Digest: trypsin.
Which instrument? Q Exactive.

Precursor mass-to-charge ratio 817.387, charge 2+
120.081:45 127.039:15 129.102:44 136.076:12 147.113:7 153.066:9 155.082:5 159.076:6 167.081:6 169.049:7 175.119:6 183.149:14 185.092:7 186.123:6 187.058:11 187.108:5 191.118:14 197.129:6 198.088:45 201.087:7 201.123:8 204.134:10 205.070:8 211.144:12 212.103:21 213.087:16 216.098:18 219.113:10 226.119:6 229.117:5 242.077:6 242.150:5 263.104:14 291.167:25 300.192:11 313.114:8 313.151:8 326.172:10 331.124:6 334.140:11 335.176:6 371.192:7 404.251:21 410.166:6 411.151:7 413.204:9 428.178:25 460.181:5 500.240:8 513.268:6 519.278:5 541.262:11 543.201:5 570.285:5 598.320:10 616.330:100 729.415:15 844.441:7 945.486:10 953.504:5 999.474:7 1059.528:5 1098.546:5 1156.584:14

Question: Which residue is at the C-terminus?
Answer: That is lysine (K).

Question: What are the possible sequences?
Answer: GSAFDPNTDIPDLSGK
Probability correct: 0.98

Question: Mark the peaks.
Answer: 120.081 [imm. F]; 129.102 [y1-H2O]; 147.113 [y1]; 159.076 [internal SA]; 183.149 [internal IP-CO]; 185.092 [internal DP-CO]; 186.123 [y2-H2O]; 187.108 [y2-NH3]; 191.118 [internal AF-CO]; 198.088 [b3-H2O]; 201.123 [internal LS]; 204.134 [y2]; 211.144 [internal IP]; 212.103 [internal PN]; 213.087 [internal DP]; 216.098 [b3]; 219.113 [internal AF]; 229.117 [internal DI]; 263.104 [internal FD]; 291.167 [y3]; 313.114 [internal NTD-H2O]; 313.151 [internal PNT]; 326.172 [internal DIP]; 331.124 [internal NTD]; 334.140 [internal AFD]; 404.251 [y4]; 413.204 [internal PDLS]; 428.178 [internal DPNT]; 460.181 [b5-H2O]; 519.278 [y5]; 541.262 [internal PNTDI]; 570.285 [y11-NH3^2+]; 598.320 [y6-H2O]; 616.330 [y6]; 729.415 [y7]; 844.441 [y8]; 945.486 [y9]; 1059.528 [y10]; 1156.584 [y11]

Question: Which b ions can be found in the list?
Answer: b3.

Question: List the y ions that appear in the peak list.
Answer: y1, y2, y3, y4, y5, y6, y7, y8, y9, y10 and y11.

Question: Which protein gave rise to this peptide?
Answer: NAD(P)-binding protein (AA0117_g12510, A0A177E3X7, Alternaria alternata), residues 9 to 24.